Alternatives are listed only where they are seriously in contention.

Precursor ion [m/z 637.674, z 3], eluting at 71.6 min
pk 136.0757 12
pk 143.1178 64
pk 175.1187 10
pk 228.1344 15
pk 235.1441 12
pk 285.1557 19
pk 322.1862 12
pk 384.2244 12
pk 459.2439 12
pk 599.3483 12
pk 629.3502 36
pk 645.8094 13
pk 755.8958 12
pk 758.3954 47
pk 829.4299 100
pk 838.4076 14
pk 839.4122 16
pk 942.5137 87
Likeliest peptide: [+57.0215]-IGGVQQDTILAEGLHFR
Chance of being right: 70%
Precursor neutral mass: 1910.000 Da
Ions assigned: 175.1187: y1 +R | 322.1862: y2 +F | 459.2439: y3 +H | 629.3502: y5 +GL | 758.3954: y6 +E | 829.4299: y7 +A | 942.5137: y8 +L | 228.1344: b2 +[+57.0215]-IG | 285.1557: b3 +G | 384.2244: b4 +V | 838.4076: b8-H2O | 143.1178: a1

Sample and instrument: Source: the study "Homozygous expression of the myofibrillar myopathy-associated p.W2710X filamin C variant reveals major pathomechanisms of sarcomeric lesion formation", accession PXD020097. Derived from Mus musculus. Sample details: material: soleus muscle fiber sarcoplasm, laser-microdissected; extract: tryptic digest. Proteins were proteolysed with trypsin. MS used: Q Exactive.